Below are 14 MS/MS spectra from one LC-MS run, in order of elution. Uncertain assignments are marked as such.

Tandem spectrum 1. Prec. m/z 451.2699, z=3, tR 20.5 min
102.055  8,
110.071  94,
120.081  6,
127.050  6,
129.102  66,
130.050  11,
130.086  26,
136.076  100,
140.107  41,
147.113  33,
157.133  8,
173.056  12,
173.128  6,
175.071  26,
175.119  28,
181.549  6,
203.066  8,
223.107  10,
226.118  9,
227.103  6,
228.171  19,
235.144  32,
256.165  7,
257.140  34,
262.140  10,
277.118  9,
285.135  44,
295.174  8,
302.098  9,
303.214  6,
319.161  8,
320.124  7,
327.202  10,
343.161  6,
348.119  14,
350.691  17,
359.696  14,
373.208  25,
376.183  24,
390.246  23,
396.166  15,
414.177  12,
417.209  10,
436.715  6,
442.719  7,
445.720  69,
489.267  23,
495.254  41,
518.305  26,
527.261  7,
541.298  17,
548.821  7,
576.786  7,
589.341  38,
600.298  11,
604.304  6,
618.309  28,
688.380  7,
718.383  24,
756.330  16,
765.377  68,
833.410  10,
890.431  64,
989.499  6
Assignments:
102.055 → immonium E
129.102 → y1-18
130.086 → y1-17
147.113 → y1
157.133 → a1
228.171 → a2
256.165 → b2
327.202 → b3
373.208 → y3
541.298 → y5
548.821 → y10^2+
Assignment: K(prop)AAATK(prop)KPAPEK
Posterior probability: 20%
Not ruled out: K(prop)AAATKK(prop)PAPEK (20%)
Too few site-determining ions to place the modification firmly.

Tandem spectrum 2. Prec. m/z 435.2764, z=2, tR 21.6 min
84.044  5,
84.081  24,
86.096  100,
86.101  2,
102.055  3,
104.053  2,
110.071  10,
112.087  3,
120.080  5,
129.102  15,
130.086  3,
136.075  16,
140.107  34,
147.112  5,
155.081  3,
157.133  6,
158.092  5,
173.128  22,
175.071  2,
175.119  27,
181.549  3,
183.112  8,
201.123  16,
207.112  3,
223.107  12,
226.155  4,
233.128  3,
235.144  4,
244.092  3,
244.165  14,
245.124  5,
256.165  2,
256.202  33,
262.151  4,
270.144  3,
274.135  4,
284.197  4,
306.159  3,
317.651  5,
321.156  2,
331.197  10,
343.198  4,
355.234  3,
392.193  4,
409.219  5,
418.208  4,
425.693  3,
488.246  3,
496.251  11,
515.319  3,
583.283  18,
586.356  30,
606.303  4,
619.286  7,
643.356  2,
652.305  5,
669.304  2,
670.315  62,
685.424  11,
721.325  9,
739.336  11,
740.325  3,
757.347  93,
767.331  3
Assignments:
84.081 → immonium K-17
129.102 → y1-18
130.086 → y1-17
147.112 → y1
157.133 → a1
226.155 → y2-18
244.165 → y2
256.202 → a2
284.197 → b2
331.197 → y3
355.234 → b3
515.319 → y4
586.356 → y5
685.424 → y6
Assignment: K(prop)VAK(prop)SPK
Posterior probability: 75%
Not ruled out: -

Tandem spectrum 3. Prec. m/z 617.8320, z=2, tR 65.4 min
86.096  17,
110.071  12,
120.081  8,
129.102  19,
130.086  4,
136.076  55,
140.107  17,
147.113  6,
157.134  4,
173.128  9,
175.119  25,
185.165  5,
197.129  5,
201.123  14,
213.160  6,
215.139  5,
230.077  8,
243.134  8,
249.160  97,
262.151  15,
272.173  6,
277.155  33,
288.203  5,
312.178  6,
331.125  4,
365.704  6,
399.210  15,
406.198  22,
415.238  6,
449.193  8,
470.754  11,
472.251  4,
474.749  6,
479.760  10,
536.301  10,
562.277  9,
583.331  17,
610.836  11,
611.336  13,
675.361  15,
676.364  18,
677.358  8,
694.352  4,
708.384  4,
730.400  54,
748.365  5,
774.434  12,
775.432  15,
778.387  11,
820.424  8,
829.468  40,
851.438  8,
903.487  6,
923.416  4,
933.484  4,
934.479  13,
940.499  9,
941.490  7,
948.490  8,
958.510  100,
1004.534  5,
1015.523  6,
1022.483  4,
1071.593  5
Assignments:
86.096 → immonium L/I
110.071 → immonium H
120.081 → immonium F
136.076 → immonium Y
175.119 → y1
215.139 → int IE-28
243.134 → int IE
249.160 → a2
277.155 → b2
312.178 → y2
365.704 → y5^2+
399.210 → y3
406.198 → b3
415.238 → y6^2+
470.754 → y7-18^2+
479.760 → y7^2+
536.301 → y8^2+
583.331 → y4
730.400 → y5
829.468 → y6
940.499 → y7-18
941.490 → y7-17
958.510 → y7
1071.593 → y8
Assignment: YIEVFK(prop)SHR
Posterior probability: 90%
Not ruled out: -
Modified residues: propionylation on K6 | Chemical formula: C58H87N15O15 | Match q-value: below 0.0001

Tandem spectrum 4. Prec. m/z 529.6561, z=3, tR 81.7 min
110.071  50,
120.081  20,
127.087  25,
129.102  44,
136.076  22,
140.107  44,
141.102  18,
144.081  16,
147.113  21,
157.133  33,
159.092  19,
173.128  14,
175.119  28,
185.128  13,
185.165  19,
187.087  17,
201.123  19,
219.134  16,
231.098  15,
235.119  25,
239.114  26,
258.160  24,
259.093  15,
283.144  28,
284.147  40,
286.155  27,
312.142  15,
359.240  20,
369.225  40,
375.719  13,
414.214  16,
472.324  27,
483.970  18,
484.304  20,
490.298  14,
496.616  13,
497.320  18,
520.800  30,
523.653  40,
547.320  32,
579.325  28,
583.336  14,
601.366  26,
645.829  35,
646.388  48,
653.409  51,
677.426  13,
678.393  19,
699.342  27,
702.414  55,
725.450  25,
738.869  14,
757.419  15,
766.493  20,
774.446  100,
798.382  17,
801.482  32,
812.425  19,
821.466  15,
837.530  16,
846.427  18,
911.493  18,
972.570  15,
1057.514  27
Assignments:
110.071 → immonium H
120.081 → immonium F
175.119 → y1
235.119 → b2
369.225 → y3
375.719 → b6^2+
483.970 → y13^3+
484.304 → y13^3+ M+1
497.320 → y4
523.653 → prec-18^3+
653.409 → y6
725.450 → y13^2+
766.493 → y7
821.466 → b7
837.530 → y8
Assignment: HPALFK(prop)AIGVKPPR
Posterior probability: 85%
Not ruled out: -
Modified residues: propionylation on K6 | Chemical formula: C76H123N21O16 | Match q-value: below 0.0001

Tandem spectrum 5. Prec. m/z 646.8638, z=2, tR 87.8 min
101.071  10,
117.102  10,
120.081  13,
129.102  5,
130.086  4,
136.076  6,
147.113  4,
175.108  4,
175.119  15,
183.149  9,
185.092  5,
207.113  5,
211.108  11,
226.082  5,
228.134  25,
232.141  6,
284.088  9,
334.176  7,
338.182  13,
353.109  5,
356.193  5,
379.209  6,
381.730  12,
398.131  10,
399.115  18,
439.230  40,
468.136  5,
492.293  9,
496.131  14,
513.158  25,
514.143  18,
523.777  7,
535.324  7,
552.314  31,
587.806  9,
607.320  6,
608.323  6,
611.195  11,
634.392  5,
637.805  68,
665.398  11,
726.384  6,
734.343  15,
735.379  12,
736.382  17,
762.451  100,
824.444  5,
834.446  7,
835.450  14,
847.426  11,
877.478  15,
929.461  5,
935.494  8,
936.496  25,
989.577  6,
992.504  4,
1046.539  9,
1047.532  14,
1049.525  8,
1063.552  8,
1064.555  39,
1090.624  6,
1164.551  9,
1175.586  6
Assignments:
120.081 → immonium F
129.102 → y1-18
130.086 → y1-17
147.113 → y1
175.108 → a2
185.092 → b2-18
535.324 → y5
634.392 → y6
989.577 → y9
1090.624 → y10
Assignment: TTTGNK(prop)VFGALK
Posterior probability: 40%
Not ruled out: -

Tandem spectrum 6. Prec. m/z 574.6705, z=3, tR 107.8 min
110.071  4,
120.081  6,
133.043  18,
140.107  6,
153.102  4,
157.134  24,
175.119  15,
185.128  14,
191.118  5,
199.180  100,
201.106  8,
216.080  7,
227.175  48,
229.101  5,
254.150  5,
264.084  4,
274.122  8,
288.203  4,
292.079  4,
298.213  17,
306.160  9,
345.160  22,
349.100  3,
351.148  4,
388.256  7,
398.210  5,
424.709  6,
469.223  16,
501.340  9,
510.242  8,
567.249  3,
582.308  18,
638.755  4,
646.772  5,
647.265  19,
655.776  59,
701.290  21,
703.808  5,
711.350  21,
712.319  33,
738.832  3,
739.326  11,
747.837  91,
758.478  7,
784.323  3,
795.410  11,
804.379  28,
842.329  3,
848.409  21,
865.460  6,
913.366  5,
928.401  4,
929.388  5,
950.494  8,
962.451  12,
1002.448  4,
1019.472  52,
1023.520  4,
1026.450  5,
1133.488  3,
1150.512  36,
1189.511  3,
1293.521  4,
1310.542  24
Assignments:
110.071 → immonium H
185.128 → y1-18
199.180 → a2
227.175 → b2
388.256 → y3
501.340 → y4
758.478 → y7
865.460 → b7
Assignment: LLMHGK(prop)EVGSIIGKK(prop)
Posterior probability: 35%
Not ruled out: LLMHGK(prop)EVGSIIGK(prop)K (5%)
Too few site-determining ions to place the modification firmly.

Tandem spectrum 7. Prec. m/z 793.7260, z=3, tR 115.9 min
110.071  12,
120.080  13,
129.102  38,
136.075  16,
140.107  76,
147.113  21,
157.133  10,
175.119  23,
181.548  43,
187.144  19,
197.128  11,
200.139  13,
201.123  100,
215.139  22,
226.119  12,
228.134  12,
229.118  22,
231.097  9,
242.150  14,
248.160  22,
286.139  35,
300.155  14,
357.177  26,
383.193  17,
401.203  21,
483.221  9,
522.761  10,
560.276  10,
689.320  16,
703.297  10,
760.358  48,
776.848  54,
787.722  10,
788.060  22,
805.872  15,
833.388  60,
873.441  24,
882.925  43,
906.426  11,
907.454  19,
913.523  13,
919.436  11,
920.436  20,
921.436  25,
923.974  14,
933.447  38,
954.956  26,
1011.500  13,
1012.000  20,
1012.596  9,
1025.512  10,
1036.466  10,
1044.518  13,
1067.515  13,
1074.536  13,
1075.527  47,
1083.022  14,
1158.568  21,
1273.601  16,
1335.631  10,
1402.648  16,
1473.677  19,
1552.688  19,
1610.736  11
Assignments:
110.071 → immonium H
120.080 → immonium F
129.102 → y1-18
147.113 → y1
187.144 → a2
197.128 → b2-18
215.139 → b2
248.160 → y2
383.193 → int TDK(prop)-18
401.203 → int TDK(prop)
522.761 → y9^2+
776.848 → y14^2+
787.722 → prec-18^3+
788.060 → prec-18^3+ M+1
833.388 → y15^2+
882.925 → y16^2+
907.454 → y8
933.447 → y17^2+
1025.512 → y18^2+
1044.518 → y9
1083.022 → y19^2+
1335.631 → y12
1552.688 → y14
Assignment: LTDK(prop)TVIGC(cam)SGFHGDC(cam)LTLTK
Posterior probability: 90%
Not ruled out: -
Modified residues: propionylation on K4, carbamidomethylation on C9 and carbamidomethylation on C16 | Chemical formula: C102H167N27O34S2 | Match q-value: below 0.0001

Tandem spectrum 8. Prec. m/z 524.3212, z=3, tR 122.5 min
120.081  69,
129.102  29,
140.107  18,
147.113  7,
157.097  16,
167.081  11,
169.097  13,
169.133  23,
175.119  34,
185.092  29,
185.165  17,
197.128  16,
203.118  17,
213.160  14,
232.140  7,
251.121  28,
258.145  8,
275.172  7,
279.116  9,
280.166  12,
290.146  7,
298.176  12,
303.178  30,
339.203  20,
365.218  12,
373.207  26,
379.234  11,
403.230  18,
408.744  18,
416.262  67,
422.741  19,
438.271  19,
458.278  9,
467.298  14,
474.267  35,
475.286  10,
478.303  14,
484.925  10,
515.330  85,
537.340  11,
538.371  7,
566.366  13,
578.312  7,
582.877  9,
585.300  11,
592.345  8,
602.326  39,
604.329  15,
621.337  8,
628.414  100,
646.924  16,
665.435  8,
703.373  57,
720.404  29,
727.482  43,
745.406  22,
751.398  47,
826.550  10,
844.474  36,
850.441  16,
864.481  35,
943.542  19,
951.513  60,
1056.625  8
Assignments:
120.081 → immonium F
175.119 → y1
185.165 → int VL-28
213.160 → int VL
232.140 → y2
251.121 → a2
279.116 → b2
303.178 → y3
339.203 → int PGK(prop)
373.207 → b6^2+
416.262 → y4
422.741 → b7^2+
438.271 → int PGK(prop)V
467.298 → int KPGK(prop)
515.330 → y5
537.340 → int PGK(prop)VV
582.877 → y11^2+
628.414 → y6
646.924 → y12^2+
727.482 → y7
745.406 → b6
826.550 → y8
844.474 → b7
943.542 → b8
1056.625 → b9
Assignment: FMKPGK(prop)VVLVLAGR
Posterior probability: 90%
Not ruled out: -
Modified residues: propionylation on K6 | Chemical formula: C74H127N19O16S | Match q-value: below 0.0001

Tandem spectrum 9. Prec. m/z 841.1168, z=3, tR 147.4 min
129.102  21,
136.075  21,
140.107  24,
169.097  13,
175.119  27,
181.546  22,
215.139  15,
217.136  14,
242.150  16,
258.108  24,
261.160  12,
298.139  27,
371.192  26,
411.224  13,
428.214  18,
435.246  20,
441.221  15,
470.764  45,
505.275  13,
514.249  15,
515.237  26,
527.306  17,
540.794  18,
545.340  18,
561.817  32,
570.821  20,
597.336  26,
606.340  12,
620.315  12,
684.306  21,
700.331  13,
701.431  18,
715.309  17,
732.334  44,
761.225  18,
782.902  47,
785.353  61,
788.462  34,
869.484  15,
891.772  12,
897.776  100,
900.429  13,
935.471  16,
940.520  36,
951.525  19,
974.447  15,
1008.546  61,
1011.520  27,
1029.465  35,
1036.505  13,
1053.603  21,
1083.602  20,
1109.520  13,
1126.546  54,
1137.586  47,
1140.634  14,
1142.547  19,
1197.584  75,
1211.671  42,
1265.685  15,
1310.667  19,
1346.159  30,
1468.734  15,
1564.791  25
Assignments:
175.119 → y1
215.139 → int LT
258.108 → int QE
371.192 → int AIAD
435.246 → b7^2+
441.221 → y3
470.764 → b8^2+
527.306 → b9^2+
561.817 → b10-18^2+
570.821 → b10^2+
597.336 → b11-18^2+
606.340 → b11^2+
684.306 → y5
782.902 → y14-17^2+
785.353 → y6
869.484 → b7
940.520 → b8
1011.520 → y8
1053.603 → b9
1109.520 → y9-17
1126.546 → y9
1140.634 → b10
1197.584 → y10
1211.671 → b11
1310.667 → y11
1468.734 → y13
1564.791 → y14-17
Assignment: SALRQEK(prop)ALSAIADLLTNEHER
Posterior probability: 85%
Not ruled out: -
Modified residues: propionylation on K7 | Chemical formula: C107H181N33O37 | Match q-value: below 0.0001

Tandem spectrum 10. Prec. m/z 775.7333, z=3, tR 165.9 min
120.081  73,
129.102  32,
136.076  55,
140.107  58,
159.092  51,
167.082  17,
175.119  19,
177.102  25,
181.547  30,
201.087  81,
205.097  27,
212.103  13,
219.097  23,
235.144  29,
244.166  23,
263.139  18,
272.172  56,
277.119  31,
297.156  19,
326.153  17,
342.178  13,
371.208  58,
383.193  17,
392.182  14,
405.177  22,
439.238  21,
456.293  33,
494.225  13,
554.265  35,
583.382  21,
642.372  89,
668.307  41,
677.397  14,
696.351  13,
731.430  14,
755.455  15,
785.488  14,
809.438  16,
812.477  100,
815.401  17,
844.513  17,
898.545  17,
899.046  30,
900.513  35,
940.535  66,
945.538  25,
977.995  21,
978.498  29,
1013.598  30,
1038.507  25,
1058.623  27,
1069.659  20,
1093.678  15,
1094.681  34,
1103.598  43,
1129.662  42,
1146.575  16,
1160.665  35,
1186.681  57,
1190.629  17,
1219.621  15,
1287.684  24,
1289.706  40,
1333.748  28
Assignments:
136.076 → immonium Y
159.092 → immonium W
175.119 → y1
177.102 → b2-18^2+
272.172 → y2
326.153 → int PPM
371.208 → b2
439.238 → int PPMI
456.293 → y3
554.265 → int PPMID
642.372 → y4
668.307 → int PPMIDN
696.351 → b5
755.455 → y5
809.438 → b6
812.477 → y6
940.535 → y7
977.995 → y16^2+
978.498 → y16^2+ M+1
1038.507 → b8
1103.598 → y8
1190.629 → y9
1287.684 → y10
Assignment: WK(prop)PPMIDNPSYQGIWK(prop)PR
Posterior probability: 85%
Not ruled out: -
Modified residues: propionylation on K2 and propionylation on K16 | Chemical formula: C110H161N27O27S | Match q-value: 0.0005

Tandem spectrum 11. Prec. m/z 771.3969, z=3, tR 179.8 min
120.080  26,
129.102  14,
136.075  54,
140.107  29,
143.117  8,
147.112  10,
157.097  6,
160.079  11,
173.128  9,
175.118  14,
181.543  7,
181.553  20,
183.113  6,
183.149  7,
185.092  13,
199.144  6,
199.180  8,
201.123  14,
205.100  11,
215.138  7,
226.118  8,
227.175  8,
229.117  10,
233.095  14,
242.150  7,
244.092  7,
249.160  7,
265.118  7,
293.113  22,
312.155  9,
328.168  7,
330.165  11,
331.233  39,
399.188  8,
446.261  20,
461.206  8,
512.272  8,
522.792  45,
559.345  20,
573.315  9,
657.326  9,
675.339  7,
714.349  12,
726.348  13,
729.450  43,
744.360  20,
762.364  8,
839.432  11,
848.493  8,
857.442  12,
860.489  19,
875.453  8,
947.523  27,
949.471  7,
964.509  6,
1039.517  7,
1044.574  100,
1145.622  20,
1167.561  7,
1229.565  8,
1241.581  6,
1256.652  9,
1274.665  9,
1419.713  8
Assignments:
129.102 → y1-18
136.075 → immonium Y
147.112 → y1
157.097 → int PS-28
173.128 → int LS-28
183.113 → int LS-18
185.092 → int PS
199.180 → int LL-28
201.123 → int LS
205.100 → a2
215.138 → int TL
227.175 → int LL
229.117 → int LD
233.095 → b2
265.118 → int YE-28
293.113 → int YE
312.155 → int TLD-18
328.168 → b3-18
330.165 → int TLD
331.233 → y2
446.261 → y3
461.206 → b4
522.792 → y9^2+
559.345 → y4
573.315 → y10^2+
657.326 → b6-18
675.339 → b6
729.450 → y6
744.360 → b7-18
762.364 → b7
857.442 → b8-18
860.489 → y7
875.453 → b8
947.523 → y8
1044.574 → y9
1145.622 → y10
1167.561 → b10
1256.652 → y11-18
1274.665 → y11
1419.713 → y12-18
Assignment: MTLDTLSIYETPSMGLLDK(prop)K
Posterior probability: 90%
Not ruled out: -
Modified residues: propionylation on K19 | Chemical formula: C102H170N22O34S2 | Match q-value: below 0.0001

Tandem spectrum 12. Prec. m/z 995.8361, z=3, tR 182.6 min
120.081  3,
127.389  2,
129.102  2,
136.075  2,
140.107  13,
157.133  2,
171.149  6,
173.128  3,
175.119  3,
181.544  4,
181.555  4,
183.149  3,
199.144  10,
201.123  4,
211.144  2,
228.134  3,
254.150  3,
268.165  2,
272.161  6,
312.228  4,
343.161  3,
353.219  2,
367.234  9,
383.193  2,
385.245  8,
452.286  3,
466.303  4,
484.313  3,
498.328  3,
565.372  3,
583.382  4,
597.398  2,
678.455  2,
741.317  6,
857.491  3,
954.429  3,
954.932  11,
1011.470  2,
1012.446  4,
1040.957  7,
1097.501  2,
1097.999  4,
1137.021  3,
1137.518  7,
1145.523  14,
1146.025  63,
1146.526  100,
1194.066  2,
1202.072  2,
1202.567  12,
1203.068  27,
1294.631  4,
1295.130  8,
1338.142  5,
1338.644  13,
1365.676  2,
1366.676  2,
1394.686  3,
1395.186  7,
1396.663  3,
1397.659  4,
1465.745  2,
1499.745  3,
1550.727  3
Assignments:
120.081 → immonium F
136.075 → immonium Y
171.149 → a2
175.119 → y1
199.144 → b2
312.228 → b3
565.372 → b5-18
583.382 → b5
678.455 → b6-18
741.317 → y6
954.429 → y16^2+
1012.446 → y8
1145.523 → y20^2+
1202.072 → y21^2+
Assignment: VVLSK(prop)LPIGDVATQYFADRDMFC(cam)AGR
Posterior probability: 40%
Not ruled out: -

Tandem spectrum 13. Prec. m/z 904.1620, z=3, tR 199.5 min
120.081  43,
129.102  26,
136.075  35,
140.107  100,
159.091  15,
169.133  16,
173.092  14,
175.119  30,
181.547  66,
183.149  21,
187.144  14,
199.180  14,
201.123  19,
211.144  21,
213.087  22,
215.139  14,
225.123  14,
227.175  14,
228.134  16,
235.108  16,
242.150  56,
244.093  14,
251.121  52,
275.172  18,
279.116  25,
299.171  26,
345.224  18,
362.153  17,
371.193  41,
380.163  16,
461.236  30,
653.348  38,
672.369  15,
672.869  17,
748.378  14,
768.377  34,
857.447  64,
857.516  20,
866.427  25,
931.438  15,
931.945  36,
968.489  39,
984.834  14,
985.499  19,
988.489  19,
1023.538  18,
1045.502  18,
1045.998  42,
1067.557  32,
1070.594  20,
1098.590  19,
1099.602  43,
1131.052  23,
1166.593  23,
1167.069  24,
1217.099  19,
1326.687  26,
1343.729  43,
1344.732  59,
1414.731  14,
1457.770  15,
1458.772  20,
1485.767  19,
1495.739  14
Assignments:
120.081 → immonium F
129.102 → y1-18
225.123 → b2-17
228.134 → int GLG
242.150 → b2
275.172 → y3
371.193 → b3
461.236 → y5
672.369 → y14^2+
672.869 → y14^2+ M+1
857.516 → y9
1070.594 → y22^2+
1099.602 → y12
1343.729 → y14
1344.732 → y14 M+1
1457.770 → y15
1458.772 → y15 M+1
Assignment: GK(prop)ELSGLGSALK(prop)NPFGNAGLLLGEAGK
Posterior probability: 40%
Not ruled out: -

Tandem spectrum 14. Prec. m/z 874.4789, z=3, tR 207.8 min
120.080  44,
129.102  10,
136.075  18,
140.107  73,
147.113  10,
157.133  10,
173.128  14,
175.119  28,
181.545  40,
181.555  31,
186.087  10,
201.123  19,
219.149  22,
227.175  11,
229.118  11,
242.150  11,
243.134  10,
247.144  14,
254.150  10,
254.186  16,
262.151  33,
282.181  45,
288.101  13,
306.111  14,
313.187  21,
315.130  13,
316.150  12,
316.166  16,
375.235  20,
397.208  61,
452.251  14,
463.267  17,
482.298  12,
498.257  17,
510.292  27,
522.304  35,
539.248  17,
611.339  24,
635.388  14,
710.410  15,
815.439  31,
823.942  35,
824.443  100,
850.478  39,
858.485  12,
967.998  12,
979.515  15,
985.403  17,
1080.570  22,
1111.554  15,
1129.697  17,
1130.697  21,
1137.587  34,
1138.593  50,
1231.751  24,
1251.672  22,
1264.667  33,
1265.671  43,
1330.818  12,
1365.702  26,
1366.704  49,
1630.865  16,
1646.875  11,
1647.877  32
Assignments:
120.080 → immonium F
175.119 → y1
219.149 → a2
247.144 → b2
262.151 → y2
316.150 → int ISD
316.166 → b3-18
375.235 → y3
397.208 → int PK(prop)D
510.292 → int PK(prop)DL
522.304 → y4
635.388 → y5
823.942 → y14^2+
824.443 → y14^2+ M+1
850.478 → y7
979.515 → y8
1080.570 → y9
1137.587 → y10
1138.593 → y10 M+1
1365.702 → y12
1366.704 → y12 M+1
1646.875 → y14
1647.877 → y14 M+1
Assignment: FVSISDLLVPK(prop)DLGTESQIFISR isolated at M+1
Posterior probability: 90%
Not ruled out: -
Modified residues: propionylation on K11 | Chemical formula: C120H194N28O37 | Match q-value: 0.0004

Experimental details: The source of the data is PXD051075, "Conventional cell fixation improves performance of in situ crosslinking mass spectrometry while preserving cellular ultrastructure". Organisms in this study: Escherichia coli and Homo sapiens. The proteins were cleaved with trypsin. Acquisition: HCD on Orbitrap Eclipse.